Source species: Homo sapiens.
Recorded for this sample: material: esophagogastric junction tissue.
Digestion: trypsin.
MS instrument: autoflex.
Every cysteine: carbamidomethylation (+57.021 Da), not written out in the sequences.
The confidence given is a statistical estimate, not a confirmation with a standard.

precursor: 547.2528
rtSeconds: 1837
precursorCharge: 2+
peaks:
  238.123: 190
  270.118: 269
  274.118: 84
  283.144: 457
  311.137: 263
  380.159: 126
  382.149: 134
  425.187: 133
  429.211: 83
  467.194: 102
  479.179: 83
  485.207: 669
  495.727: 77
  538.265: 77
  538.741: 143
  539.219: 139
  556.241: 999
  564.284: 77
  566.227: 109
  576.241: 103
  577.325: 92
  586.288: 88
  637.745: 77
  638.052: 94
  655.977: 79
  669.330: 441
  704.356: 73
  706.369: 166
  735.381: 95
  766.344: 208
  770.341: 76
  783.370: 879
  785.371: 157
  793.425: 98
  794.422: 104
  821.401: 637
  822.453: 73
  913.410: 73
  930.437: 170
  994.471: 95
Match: YFNLASQGGH [firm, 99%]
Mods: none
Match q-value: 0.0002
From protein: Protein sel-1 homolog 1 (SEL1L, Q9UBV2)
Organism: Homo sapiens
Cleavage: one end was not made by the enzyme
Order taken from the database: S6-Q7, G8-H10
Assigned peaks:
270.118,y3
283.144,a2
311.137,b2
467.194,y5-H2O
485.207,y5
538.265,b4
538.741,prec-NH3^2
539.219,y6-NH3
556.241,y6
669.330,y7
766.344,y8-NH3
783.370,y8
913.410,y9-NH3
930.437,y9